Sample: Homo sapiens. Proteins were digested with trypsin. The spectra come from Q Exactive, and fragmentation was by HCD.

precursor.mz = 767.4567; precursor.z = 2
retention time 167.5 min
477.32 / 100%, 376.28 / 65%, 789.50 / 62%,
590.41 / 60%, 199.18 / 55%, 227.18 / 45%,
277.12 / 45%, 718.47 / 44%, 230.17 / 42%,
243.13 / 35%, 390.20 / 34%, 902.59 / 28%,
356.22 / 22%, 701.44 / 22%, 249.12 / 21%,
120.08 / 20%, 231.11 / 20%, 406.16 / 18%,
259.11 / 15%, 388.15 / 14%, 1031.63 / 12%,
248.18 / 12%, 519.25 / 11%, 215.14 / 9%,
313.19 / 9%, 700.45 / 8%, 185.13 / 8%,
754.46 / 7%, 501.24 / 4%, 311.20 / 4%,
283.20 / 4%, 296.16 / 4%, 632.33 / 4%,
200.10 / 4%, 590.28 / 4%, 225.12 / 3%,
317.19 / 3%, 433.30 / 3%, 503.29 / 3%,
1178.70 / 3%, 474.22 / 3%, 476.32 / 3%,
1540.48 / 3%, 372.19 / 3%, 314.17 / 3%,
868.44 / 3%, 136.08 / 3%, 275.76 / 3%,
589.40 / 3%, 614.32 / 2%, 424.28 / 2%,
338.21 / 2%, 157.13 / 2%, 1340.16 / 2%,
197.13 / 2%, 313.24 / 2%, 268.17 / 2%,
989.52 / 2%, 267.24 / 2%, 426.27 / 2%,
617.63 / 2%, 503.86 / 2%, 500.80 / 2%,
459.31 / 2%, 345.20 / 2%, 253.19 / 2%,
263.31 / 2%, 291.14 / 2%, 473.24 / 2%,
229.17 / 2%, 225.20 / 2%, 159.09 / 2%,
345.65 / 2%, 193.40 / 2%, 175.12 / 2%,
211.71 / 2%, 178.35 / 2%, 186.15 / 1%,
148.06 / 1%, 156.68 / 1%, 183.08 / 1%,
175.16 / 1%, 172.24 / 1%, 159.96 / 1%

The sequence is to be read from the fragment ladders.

Precursor m/z 767.4567 at 2+ works out to 1532.899 Da neutral mass.

In the y series, reading runs from the C-terminus and begins at water plus a proton (19.018):
y1 376.28: +357.26 = K(+229.16)
y2 477.32: +101.04 = T
y3 590.41: +113.09 = L/I
y4 718.47: +128.06 = Q
y5 789.50: +71.03 = A
y6 902.59: +113.09 = L/I
y7 1031.63: +129.04 = E
y8 1178.70: +147.07 = F
Beyond the last y ion, up to the whole peptide (MH+): 355.21 = unidentified residues

Start at 1.007 (a proton) and follow the b series from the N-terminus:
b2 227.18: +226.17 = possibly L/I + L/I
b3 356.22: +129.04 = E
b4 503.29: +147.07 = F
b5 632.33: +129.04 = E

Combined: [226.17]EFELAQLTK[+229.1629]. These steps give only the mass of each gap. Any L could be I.

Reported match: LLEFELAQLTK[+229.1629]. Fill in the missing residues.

226.17: LL, 226.168 by calculation
Peptide mass: 1532.902 Da (calculated).

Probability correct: 99%
Peak labels:
mz,ion
120.08,immonium F
157.13,internal LA-CO
185.13,internal LA
197.13,internal LT-H2O
199.18,a2
200.10,internal AQ
215.14,internal LT
225.12,internal LE-H2O
227.18,b2
230.17,tag ion
243.13,internal LE
249.12,internal EF-CO
259.11,internal EF-H2O
277.12,internal EF
296.16,internal ELA-H2O
313.19,internal LAQ
314.17,internal ELA
338.21,b3-H2O
356.22,b3
372.19,internal LEF-H2O
376.28,y1
388.15,internal EFE-H2O
390.20,internal LEF
406.16,internal EFE
426.27,internal LAQL
459.31,y2-H2O
477.32,y2
503.29,b4
519.25,internal LEFE
590.41,y3
614.32,b5-H2O
632.33,b5
700.45,y4-H2O
701.44,y4-NH3
718.47,y4
789.50,y5
902.59,y6
1031.63,y7
1178.70,y8